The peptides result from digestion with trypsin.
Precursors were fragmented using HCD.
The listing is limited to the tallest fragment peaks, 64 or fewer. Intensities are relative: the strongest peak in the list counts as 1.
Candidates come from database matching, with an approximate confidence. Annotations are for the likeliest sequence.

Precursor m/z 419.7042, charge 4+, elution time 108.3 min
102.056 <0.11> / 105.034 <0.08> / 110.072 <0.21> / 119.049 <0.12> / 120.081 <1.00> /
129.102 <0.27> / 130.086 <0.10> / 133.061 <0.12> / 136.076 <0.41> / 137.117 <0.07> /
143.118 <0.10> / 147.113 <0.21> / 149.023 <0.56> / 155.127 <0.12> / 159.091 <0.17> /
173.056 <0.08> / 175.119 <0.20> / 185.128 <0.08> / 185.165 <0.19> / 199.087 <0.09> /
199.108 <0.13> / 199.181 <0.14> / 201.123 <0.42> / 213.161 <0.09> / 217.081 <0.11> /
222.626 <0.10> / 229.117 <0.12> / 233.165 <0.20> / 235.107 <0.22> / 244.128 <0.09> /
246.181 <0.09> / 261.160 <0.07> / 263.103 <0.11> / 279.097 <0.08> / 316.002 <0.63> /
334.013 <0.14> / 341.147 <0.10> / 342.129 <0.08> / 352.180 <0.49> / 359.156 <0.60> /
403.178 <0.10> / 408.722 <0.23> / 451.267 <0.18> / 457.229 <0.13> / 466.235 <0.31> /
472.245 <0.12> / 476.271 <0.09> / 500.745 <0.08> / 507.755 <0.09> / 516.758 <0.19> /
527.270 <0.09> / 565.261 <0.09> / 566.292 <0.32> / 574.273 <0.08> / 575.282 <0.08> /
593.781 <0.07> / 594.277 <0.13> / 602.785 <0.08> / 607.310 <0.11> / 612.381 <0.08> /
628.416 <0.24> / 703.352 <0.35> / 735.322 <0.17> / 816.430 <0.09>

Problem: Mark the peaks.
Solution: 175.119 y1 +R, 451.267 y3 +YL, 566.292 y4 +D, 703.352 y5 +H, 352.180 y5++, 816.430 y6 +L, 408.722 y6++, 466.235 y7++ +N[+0.9840], 516.758 y8++ +T, 574.273 y9++ +D, 602.785 y10++ +G, 244.128 b2 +KD, 359.156 b3 +D, 472.245 b4 +L, 457.229 y7-H2O++, 507.755 y8-H2O++, 593.781 y10-H2O++, 341.147 b3-H2O, 342.129 b3-NH3, 110.072 Imm-H, 136.076 Imm-Y

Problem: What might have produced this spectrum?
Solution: KDDLGDTN[+0.9840]LHDYLR (confident, 99%)

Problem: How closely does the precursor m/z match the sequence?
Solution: From the calculated m/z, 419.7035, an error of +1.6 ppm follows.

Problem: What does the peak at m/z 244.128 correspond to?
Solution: The peak at m/z 244.128 is b2: the first 2 residues (KD), charge 1+.

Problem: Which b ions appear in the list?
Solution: b2, b3 and b4.

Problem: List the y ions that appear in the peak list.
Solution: y1, y3, y4, y5, y6, y7, y8, y9 and y10.